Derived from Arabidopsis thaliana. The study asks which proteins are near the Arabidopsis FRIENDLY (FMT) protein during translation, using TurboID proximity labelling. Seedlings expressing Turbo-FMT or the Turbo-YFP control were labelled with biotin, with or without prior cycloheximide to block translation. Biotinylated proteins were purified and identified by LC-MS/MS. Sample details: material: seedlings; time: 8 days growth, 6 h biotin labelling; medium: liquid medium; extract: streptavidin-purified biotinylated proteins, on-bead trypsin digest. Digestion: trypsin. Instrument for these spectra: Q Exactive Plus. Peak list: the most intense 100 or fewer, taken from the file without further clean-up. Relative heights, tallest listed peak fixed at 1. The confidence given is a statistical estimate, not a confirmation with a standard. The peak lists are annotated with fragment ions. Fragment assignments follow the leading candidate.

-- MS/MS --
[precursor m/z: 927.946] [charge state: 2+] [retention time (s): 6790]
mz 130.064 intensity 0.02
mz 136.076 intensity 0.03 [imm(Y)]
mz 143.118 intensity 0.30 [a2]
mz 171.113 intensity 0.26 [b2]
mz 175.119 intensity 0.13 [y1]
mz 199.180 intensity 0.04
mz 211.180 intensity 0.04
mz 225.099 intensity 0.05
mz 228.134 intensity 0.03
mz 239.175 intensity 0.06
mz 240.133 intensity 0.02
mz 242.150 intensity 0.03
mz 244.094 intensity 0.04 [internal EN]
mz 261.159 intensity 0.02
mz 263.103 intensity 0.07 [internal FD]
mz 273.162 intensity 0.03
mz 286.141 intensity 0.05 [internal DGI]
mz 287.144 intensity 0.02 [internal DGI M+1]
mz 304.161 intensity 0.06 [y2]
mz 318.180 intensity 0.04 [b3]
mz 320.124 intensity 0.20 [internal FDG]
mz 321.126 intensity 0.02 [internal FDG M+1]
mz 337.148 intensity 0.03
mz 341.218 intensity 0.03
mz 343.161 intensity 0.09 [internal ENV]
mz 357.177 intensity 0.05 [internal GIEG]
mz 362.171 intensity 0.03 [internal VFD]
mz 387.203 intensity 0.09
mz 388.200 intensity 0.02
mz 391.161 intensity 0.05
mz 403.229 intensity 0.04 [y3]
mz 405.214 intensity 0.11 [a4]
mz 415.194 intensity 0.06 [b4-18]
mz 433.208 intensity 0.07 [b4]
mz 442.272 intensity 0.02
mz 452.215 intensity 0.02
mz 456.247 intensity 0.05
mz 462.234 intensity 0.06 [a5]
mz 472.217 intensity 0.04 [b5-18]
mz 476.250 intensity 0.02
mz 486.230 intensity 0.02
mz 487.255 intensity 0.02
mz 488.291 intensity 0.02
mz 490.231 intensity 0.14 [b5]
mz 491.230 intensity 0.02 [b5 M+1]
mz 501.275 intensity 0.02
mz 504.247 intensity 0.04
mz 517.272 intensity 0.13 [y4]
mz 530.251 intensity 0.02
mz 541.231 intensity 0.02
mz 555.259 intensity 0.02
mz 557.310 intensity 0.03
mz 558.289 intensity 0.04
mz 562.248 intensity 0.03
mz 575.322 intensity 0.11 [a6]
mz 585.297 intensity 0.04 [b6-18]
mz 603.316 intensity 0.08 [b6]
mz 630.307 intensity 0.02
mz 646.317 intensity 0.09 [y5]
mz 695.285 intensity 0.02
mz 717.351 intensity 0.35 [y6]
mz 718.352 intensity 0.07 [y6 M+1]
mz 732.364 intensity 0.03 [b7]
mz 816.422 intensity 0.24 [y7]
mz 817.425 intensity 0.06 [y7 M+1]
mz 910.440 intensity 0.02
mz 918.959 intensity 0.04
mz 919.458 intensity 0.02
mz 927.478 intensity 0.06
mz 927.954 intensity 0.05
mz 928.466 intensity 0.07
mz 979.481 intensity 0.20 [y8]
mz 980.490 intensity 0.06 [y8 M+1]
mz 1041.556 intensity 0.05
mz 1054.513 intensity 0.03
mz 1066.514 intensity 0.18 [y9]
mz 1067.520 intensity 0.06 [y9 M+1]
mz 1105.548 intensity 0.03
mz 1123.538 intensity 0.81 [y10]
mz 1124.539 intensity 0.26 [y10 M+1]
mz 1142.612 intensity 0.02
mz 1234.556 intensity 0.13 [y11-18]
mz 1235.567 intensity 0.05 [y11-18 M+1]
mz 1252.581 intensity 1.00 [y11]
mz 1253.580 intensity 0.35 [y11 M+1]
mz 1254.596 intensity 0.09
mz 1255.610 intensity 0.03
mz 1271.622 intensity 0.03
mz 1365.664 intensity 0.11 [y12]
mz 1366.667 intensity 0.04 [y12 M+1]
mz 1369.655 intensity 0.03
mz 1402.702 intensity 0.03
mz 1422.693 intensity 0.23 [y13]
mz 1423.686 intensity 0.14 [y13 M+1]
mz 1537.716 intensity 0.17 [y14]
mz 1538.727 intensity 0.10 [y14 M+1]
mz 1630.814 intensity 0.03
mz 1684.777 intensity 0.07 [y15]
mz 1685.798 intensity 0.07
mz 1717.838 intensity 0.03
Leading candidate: AVFDGIEGSYVAENVER (confidence 99%)
Modified residues: none
Theoretical neutral mass: 1853.8796 Da
Explained intensity: 80%
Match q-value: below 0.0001
Measured neutral mass: 1853.877 Da